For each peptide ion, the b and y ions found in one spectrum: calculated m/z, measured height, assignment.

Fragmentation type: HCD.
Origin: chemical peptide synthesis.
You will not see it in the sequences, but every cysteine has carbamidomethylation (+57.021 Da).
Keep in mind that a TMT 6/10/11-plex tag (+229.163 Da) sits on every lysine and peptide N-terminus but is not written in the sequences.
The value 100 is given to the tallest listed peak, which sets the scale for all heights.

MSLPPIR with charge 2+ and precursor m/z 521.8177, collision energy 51
[175.119, 65] = y1
[288.203, 2] = y2
[361.211, 37] = b1
[385.256, 8] = y3
[448.243, 100] = b2
[482.309, 22] = y4
[561.327, 67] = b3
[595.393, 2] = y5
[682.425, 3] = y6

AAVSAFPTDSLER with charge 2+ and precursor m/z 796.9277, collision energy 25
[175.119, 38] = y1
[301.207, 32] = b1
[304.162, 2] = y2
[372.244, 37] = b2
[417.246, 2] = y3
[471.313, 48] = b3
[504.278, 100] = y4
[558.345, 17] = b4
[629.382, 27] = b5
[776.450, 51] = b6
[817.405, 22] = y7
[964.473, 11] = y8
[1035.510, 8] = y9
[1089.578, 31] = b9
[1122.543, 21] = y10
[1176.610, 2] = b10
[1221.611, 11] = y11
[1292.648, 12] = y12
[1418.736, 9] = b12

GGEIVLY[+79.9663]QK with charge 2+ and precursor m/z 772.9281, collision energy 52
[287.192, 12] = b1
[344.213, 19] = b2
[376.276, 10] = y1
[473.256, 100] = b3
[504.334, 3] = y2
[586.340, 36] = b4
[685.408, 15] = b5
[798.492, 4] = b6

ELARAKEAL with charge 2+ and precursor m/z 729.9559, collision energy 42
[359.213, 100] = b1
[472.297, 66] = b2
[543.334, 34] = b3
[550.853, 62] = y8^2
[564.369, 28] = b6^2
[628.890, 60] = b7^2
[664.409, 32] = b8^2
[699.435, 63] = b4
[760.477, 46] = y5
[770.472, 38] = b5
[987.615, 29] = y7
[1100.699, 30] = y8

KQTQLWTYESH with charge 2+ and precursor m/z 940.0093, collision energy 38
[156.077, 100] = y1
[243.109, 47] = y2
[372.151, 8] = y3
[529.342, 51] = b5^2
[535.215, 6] = y4
[587.428, 19] = b1
[622.382, 27] = b6^2
[636.262, 6] = y5
[672.906, 22] = b7^2
[715.487, 12] = b2
[754.437, 5] = b8^2
[816.534, 9] = b3
[818.959, 10] = b9^2
[822.342, 2] = y6
[862.475, 2] = b10^2
[944.593, 37] = b4
[1057.677, 23] = b5
[1243.756, 9] = b6
[1344.804, 5] = b7

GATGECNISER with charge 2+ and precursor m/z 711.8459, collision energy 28
[175.119, 100] = y1
[287.192, 17] = b1
[304.162, 8] = y2
[358.229, 33] = b2
[391.194, 12] = y3
[459.276, 25] = b3
[504.278, 5] = y4
[516.298, 8] = b4
[618.321, 7] = y5
[645.341, 46] = b5
[778.351, 41] = y6
[805.371, 10] = b6
[919.414, 37] = b7
[964.415, 20] = y8
[1032.498, 33] = b8
[1065.463, 18] = y9
[1119.530, 13] = b9
[1136.500, 9] = y10
[1248.573, 44] = b10